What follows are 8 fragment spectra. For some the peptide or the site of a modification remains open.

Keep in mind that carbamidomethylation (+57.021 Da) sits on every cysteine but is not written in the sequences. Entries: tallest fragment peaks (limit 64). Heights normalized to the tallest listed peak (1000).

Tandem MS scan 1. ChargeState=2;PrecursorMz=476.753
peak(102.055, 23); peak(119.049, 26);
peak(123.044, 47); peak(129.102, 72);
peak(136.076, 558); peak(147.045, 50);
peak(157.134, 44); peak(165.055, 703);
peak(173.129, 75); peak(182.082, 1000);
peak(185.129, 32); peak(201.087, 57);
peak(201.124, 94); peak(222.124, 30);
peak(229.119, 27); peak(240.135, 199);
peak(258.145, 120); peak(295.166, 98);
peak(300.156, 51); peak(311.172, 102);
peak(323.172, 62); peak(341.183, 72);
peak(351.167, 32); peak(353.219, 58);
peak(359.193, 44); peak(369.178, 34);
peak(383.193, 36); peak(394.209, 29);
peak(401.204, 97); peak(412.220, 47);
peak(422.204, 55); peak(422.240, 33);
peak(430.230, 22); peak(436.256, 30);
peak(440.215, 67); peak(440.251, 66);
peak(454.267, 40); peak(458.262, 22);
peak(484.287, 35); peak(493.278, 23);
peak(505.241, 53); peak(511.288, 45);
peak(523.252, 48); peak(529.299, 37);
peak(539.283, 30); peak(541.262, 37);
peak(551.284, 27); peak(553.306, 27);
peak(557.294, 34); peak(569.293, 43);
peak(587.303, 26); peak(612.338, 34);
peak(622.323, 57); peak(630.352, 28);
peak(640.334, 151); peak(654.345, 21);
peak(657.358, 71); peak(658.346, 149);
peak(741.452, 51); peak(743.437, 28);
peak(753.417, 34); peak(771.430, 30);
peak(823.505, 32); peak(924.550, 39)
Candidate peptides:
#1 EKTVEALY (95%)
Observed mass: 951.491 Da
Fragment matches:
182.082	y1
295.166	y2
258.145	b2
359.193	b3
458.262	b4
587.303	b5
658.346	b6
771.430	b7
240.135	b2-H2O
341.183	b3-H2O
440.251	b4-H2O
569.293	b5-H2O
640.334	b6-H2O
753.417	b7-H2O
102.055	a1
630.352	a6
157.134	int. AL-CO
173.129	int. TV-CO
185.129	int. AL
201.087	int. EA
201.124	int. TV
229.119	int. VE
300.156	int. VEA
401.204	int. TVEA
136.076	imm. Y

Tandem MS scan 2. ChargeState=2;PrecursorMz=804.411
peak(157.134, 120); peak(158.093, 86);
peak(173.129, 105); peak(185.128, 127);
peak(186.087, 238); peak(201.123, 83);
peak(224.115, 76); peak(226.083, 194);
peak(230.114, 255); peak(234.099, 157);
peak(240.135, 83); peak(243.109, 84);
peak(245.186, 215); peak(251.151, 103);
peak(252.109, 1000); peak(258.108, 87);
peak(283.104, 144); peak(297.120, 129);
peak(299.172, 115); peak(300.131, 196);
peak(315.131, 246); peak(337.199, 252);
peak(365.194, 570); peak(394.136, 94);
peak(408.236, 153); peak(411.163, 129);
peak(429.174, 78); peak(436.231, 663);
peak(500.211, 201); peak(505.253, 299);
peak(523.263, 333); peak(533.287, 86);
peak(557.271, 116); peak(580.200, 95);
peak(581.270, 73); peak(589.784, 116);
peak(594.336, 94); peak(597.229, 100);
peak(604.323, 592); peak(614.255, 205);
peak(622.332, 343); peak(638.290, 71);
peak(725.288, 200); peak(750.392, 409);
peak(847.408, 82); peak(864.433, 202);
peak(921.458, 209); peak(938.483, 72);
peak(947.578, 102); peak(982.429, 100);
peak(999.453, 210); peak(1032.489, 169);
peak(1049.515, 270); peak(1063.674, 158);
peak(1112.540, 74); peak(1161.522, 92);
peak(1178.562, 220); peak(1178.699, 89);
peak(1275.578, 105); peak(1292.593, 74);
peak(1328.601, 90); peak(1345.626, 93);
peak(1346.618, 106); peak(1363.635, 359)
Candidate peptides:
#1 GGHLASVQNGQENALL (99%)
Observed mass: 1606.807 Da
Fragment matches:
245.186	y2
252.109	b3
365.194	b4
436.231	b5
523.263	b6
622.332	b7
750.392	b8
864.433	b9
921.458	b10
1049.515	b11
1178.562	b12
589.784	b12++
1292.593	b13
1363.635	b14
234.099	b3-H2O
505.253	b6-H2O
604.323	b7-H2O
847.408	b9-NH3
1032.489	b11-NH3
1161.522	b12-NH3
581.270	b12-NH3++
1275.578	b13-NH3
638.290	b13-NH3++
1345.626	b14-H2O
1346.618	b14-NH3
224.115	a3
337.199	a4
408.236	a5
594.336	a7
157.134	int. LA-CO
158.093	int. GQ-CO
185.128	int. LA
186.087	int. GQ
230.114	int. QE-CO
243.109	int. QN
251.151	int. HL
258.108	int. QE
297.120	int. GQE-H2O
299.172	int. NAL
300.131	int. QNG
315.131	int. GQE
429.174	int. NGQE

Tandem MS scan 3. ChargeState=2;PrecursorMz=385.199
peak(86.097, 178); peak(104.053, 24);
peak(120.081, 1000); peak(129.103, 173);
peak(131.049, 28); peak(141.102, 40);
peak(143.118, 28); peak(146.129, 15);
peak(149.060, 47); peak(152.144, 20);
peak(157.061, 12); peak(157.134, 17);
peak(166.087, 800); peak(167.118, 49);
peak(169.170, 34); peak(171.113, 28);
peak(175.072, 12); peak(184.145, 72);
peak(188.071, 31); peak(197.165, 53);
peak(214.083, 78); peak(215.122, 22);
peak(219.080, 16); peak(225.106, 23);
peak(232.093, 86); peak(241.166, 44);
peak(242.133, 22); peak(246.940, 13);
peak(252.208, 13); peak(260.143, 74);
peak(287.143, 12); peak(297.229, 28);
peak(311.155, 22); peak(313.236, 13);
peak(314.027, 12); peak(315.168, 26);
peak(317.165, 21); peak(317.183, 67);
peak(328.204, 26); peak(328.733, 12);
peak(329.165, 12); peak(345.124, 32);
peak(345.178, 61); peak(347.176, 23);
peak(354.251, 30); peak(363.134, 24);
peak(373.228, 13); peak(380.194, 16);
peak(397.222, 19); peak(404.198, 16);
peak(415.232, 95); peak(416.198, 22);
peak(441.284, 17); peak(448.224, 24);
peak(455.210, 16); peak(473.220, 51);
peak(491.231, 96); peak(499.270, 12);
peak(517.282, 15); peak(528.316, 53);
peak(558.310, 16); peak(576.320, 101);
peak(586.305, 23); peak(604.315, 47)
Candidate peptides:
#1 KMSSGLF (55%)
#2 none of these (45%)
Observed mass: 768.383 Da
Fragment matches:
166.087	y1
260.143	b2
347.176	b3
491.231	b5
604.315	b6
242.133	b2-H2O
329.165	b3-H2O
416.198	b4-H2O
473.220	b5-H2O
586.305	b6-H2O
576.320	a6
143.118	int. GL-CO
157.061	int. SS-H2O
171.113	int. GL
175.072	int. SS
214.083	int. SSG-H2O
219.080	int. MS
232.093	int. SSG
345.178	int. SSGL
363.134	int. MSSG
86.097	imm. L/I
104.053	imm. M
120.081	imm. F

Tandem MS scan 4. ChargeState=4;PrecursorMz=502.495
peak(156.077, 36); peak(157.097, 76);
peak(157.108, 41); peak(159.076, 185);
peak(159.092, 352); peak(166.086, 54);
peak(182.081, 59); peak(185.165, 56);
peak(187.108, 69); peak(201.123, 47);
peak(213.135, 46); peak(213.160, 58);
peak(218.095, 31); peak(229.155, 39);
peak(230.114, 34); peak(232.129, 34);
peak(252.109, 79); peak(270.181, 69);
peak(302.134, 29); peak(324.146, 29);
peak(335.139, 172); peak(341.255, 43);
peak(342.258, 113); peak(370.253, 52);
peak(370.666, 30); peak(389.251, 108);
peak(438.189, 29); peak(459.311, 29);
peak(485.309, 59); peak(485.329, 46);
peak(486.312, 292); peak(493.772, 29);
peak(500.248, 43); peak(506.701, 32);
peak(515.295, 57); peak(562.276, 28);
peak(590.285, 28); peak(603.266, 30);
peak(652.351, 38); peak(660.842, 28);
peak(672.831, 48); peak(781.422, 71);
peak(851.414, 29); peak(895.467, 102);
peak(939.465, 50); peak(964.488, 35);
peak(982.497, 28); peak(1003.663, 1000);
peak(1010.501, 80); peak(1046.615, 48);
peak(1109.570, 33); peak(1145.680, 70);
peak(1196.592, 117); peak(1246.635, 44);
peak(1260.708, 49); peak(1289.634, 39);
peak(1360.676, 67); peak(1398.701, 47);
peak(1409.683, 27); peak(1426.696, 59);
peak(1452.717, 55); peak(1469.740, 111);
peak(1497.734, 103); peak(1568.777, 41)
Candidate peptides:
#1 ASSIRHKDDVHNHWFAS (70%)
#2 SAASSIRHKDDVHNHWF (20%)
The fragments do not clearly separate these candidates.
Observed mass: 2005.951 Da
Fragment matches under the best match:
324.146	y5++
159.076	b2
515.295	b5
652.351	b6
895.467	b8
1010.501	b9
1109.570	b10
1246.635	b11
1360.676	b12
1497.734	b13
1469.740	a13
438.189	int. NHW
159.092	imm. W

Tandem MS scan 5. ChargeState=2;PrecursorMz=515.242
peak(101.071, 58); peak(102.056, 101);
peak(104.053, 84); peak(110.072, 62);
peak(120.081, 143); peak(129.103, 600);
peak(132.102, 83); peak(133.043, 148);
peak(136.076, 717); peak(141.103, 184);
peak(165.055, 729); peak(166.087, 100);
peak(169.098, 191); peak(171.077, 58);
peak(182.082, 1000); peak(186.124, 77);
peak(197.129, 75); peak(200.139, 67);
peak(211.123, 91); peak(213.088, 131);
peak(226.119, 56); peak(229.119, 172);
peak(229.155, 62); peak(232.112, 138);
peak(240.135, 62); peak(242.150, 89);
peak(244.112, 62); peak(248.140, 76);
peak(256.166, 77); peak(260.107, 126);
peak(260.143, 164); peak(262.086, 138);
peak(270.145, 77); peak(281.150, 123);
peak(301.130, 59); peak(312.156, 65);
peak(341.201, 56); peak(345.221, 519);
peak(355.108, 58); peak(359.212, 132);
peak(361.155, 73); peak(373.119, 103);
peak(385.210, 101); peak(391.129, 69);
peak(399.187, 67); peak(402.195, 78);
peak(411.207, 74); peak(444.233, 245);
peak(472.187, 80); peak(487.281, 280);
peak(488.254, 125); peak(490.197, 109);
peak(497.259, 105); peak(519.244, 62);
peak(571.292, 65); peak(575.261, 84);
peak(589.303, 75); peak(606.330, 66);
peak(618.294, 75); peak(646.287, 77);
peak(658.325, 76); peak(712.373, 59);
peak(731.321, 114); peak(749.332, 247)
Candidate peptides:
#1 MKVETCVY (95%)
From protein: Large ribosomal subunit protein eL24 (rpl-24, O01868); Residues: 1-8; Protein's organism: Caenorhabditis elegans; Observed mass: 1028.469 Da
Fragment matches:
182.082	y1
281.150	y2
260.143	b2
359.212	b3
488.254	b4
589.303	b5
749.332	b6
341.201	b3-H2O
571.292	b5-H2O
731.321	b6-H2O
361.155	int. TCV
373.119	int. ETC-H2O
391.129	int. ETC
490.197	int. VETC
102.056	imm. E
104.053	imm. M
133.043	imm. C(cam)
136.076	imm. Y

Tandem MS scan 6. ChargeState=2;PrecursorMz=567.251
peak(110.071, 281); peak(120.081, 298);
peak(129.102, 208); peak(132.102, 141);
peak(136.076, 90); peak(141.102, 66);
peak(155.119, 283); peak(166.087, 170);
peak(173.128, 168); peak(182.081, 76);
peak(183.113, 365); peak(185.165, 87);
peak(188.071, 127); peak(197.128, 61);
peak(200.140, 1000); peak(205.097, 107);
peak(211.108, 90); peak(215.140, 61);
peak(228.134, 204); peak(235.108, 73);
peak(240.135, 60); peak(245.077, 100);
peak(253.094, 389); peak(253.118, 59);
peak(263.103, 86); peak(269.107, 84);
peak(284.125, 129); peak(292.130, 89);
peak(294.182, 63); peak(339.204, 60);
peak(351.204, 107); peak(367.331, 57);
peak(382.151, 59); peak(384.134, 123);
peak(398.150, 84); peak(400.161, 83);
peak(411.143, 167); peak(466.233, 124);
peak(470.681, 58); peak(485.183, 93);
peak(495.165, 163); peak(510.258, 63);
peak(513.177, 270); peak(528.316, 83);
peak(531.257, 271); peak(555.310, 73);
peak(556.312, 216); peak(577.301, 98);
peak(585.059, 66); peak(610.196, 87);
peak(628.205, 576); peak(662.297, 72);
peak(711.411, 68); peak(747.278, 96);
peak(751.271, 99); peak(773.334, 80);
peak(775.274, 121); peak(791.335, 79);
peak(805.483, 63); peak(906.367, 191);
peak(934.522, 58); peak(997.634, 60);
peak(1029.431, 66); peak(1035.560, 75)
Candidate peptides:
#1 NLDEMHDFL (95%)
From protein: U3 small nucleolar ribonucleoprotein protein MPP10 (CELE_Y75B8A.7, Q9XW58); Residues: 199-207; Protein's organism: Caenorhabditis elegans; Observed mass: 1132.487 Da
Fragment matches:
132.102	y1
531.257	y4
662.297	y5
791.335	y6
906.367	y7
228.134	b2
773.334	y6-H2O
211.108	b2-NH3
200.140	a2
384.134	int. MHD
398.150	int. EMH
400.161	int. HDF
513.177	int. DEMH
110.071	imm. H
120.081	imm. F

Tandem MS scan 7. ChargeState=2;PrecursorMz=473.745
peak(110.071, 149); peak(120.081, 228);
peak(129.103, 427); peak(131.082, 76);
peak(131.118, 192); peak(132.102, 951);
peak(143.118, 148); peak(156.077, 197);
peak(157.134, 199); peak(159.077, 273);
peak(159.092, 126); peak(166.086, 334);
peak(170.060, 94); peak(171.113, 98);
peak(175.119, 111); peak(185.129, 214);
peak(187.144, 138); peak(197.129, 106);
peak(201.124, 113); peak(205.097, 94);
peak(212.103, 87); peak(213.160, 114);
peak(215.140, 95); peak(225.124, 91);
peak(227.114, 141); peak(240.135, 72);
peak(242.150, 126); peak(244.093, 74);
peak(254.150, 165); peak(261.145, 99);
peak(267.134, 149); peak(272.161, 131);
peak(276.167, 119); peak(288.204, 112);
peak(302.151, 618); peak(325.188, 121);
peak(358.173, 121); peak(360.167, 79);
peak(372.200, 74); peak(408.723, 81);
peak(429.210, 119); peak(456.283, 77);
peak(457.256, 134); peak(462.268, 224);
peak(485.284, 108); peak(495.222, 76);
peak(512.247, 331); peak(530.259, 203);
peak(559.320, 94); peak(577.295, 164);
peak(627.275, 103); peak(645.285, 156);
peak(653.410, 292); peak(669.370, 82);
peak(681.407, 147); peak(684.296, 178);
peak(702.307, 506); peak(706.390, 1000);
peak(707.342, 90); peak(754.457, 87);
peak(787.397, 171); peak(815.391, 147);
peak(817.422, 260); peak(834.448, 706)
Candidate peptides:
#1 KNDATDGIL (95%)
From protein: Aspartic protease 6 (asp-6, O01530); Residues: 173-181; Protein's organism: Caenorhabditis elegans; Observed mass: 945.475 Da
Fragment matches:
132.102	y1
358.173	b3
429.210	b4
530.259	b5
645.285	b6
702.307	b7
815.391	b8
512.247	b5-H2O
627.275	b6-H2O
684.296	b7-H2O
787.397	a8

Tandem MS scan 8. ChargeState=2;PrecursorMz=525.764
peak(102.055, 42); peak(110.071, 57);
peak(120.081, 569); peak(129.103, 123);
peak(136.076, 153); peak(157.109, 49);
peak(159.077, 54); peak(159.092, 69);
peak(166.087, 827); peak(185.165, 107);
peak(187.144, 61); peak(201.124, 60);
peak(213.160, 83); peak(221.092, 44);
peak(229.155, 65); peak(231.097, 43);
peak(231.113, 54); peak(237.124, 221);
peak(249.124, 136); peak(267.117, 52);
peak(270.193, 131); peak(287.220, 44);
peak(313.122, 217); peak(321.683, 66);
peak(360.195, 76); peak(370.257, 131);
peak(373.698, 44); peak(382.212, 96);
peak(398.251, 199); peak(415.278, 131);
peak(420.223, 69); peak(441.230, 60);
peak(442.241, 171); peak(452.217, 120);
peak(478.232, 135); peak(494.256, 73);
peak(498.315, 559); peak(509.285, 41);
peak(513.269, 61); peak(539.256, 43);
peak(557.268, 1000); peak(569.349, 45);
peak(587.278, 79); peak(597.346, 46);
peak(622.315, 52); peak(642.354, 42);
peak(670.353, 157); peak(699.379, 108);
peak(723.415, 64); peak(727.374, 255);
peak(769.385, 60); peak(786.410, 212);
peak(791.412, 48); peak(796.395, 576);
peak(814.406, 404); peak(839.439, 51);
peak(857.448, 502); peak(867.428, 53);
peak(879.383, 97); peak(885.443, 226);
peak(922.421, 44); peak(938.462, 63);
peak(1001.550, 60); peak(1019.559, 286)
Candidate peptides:
#1 RIGDDIGSAF (99%)
From protein: Probable mitochondrial import inner membrane translocase subunit tim-17B.1 (timm-17B.1, O44477); Residues: 12-21; Protein's organism: Caenorhabditis elegans; Observed mass: 1049.513 Da
Fragment matches:
166.087	y1
237.124	y2
270.193	b2
442.241	b4
557.268	b5
670.353	b6
727.374	b7
814.406	b8
885.443	b9
539.256	b5-H2O
796.395	b8-H2O
867.428	b9-H2O
642.354	a6
699.379	a7
786.410	a8
857.448	a9
159.077	int. SA
120.081	imm. F

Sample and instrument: Organism: Caenorhabditis elegans. Cleaved with chymotrypsin.